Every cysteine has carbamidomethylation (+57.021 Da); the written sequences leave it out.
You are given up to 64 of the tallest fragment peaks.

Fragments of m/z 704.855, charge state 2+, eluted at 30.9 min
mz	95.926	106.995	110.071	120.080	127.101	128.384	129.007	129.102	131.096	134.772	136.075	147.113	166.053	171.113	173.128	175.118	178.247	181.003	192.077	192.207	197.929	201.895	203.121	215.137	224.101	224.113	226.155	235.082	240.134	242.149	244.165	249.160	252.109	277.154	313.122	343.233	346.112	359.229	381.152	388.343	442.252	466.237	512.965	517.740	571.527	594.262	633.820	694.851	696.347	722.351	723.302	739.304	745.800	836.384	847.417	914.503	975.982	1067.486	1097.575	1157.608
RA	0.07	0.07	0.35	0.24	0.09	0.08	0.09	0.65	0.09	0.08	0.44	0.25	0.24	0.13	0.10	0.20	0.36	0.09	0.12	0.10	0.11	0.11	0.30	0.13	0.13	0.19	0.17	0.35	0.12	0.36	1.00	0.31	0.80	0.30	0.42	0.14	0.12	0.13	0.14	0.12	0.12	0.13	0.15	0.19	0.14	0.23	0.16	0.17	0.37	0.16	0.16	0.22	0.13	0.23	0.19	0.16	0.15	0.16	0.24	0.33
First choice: no peptide assigned
Neutral mass: 1407.695 Da

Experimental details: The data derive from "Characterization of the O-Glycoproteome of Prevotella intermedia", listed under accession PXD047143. Organism(s): Prevotella intermedia ATCC 25611 = DSM 20706. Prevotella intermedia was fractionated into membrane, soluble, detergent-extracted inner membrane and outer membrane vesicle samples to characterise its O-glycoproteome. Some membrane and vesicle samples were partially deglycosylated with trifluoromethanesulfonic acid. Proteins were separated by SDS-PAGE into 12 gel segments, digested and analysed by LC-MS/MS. Sample details: strain: ATCC 25611. Protease used: trypsin. Tandem mass spectra were obtained on Orbitrap Fusion Lumos.